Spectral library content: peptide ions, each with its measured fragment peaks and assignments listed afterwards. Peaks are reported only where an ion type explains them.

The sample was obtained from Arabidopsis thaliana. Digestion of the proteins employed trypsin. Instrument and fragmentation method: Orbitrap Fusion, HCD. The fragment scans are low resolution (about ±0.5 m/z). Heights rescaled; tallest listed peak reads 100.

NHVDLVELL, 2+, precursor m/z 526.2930
224.05: 3 <a2>
235.01: 5 <b2-NH3>
245.18: 26 <y2>
252.10: 22 <b2>
334.25: 4 <b3-NH3>
351.21: 25 <b3>
352.12: 6 <b3 13C>
449.25: 7 <b4-NH3>
466.16: 25 <b4>
467.16: 4 <b4 13C>
551.29: 12 <a5>
562.21: 6 <b5-NH3>
579.30: 59 <b5>
660.39: 3 <b6-H2O>
661.36: 6 <b6-NH3>
678.39: 61 <b6>
679.35: 21 <b6 13C>
779.38: 7 <a7>
789.35: 3 <b7-H2O>
790.37: 13 <b7-NH3>
791.31: 6 <b7-NH3 13C>
807.44: 100 <b7>
808.44: 42 <b7 13C>
920.55: 10 <b8>
921.57: 4 <b8 13C>
P(correct): 99%

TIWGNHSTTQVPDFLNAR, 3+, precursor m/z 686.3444
214.95: 13 <b2>
246.16: 6 <y2>
360.24: 6 <y3>
416.67: 26 <y7(2+)>
473.26: 8 <y4>
555.00: 11 <b10-H2O(2+)>
620.44: 38 <y5>
621.34: 9 <y5 13C>
674.78: 4 <y12(2+)>
709.21: 8 <b6>
710.34: 5 <b6 13C>
735.38: 24 <y6>
736.39: 5 <y6 13C>
800.43: 5 <y14(2+)>
832.38: 100 <y7>
922.44: 9 <y16(2+)>
931.52: 17 <y8>
980.47: 7 <b9-H2O>
998.37: 4 <b9>
1126.58: 19 <b10>
1127.49: 8 <b10 13C>
P(correct): 99%

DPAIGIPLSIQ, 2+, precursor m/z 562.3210
213.01: 19 <b2>
243.10: 14 <y2-NH3>
260.07: 61 <y2>
284.12: 67 <b3>
397.20: 29 <b4>
454.37: 100 <b5>
557.28: 31 <y5>
567.34: 77 <b6>
568.34: 32 <b6 13C>
P(correct): 98%